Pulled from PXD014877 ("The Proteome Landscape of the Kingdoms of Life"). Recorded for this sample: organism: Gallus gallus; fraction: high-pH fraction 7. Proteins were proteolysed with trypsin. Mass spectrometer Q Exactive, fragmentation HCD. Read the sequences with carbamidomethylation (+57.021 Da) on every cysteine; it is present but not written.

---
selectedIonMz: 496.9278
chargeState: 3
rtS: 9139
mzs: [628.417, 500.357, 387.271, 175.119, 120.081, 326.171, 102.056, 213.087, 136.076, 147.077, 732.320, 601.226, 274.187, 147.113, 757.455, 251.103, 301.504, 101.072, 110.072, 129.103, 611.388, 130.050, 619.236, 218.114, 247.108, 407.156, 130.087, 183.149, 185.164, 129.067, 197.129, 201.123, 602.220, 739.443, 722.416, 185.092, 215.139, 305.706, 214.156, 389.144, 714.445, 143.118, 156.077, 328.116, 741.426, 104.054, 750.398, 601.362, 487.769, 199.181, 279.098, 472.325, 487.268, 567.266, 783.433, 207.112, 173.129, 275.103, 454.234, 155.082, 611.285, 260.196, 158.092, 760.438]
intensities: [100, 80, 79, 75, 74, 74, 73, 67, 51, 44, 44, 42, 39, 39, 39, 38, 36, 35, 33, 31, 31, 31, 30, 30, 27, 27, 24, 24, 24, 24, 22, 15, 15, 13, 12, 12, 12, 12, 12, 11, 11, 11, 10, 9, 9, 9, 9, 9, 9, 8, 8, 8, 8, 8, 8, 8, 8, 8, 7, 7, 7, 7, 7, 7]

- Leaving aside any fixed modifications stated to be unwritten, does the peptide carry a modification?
  No, none.

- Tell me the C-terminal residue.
  The residue is arginine (R).

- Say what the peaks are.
  m/z 175.119: y1+ +R
m/z 274.187: y2+ +V
m/z 387.271: y3+ +L
m/z 500.357: y4+ +L
m/z 628.417: y5+ +Q
m/z 757.455: y6+ +E
m/z 407.156: b3+ +QYD
m/z 619.236: b5+ +PD
m/z 732.320: b6+ +L
m/z 158.092: y1-NH3+
m/z 611.388: y5-NH3+
m/z 739.443: y6-H2O+
m/z 275.103: b2-NH3+
m/z 389.144: b3-H2O+
m/z 601.226: b5-H2O+
m/z 101.072: a1+
m/z 185.092: DP-CO internal
m/z 213.087: DP internal
m/z 251.103: YD-CO internal
m/z 279.098: YD internal
m/z 326.171: PDL internal
m/z 328.116: DPD internal
m/z 102.056: immonium E
m/z 136.076: immonium Y

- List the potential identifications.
  QYDPDLEQLLVR
Certainty: secure

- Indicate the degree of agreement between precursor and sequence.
  Since the calculated m/z is 496.9279, the error works out to -0.3 ppm.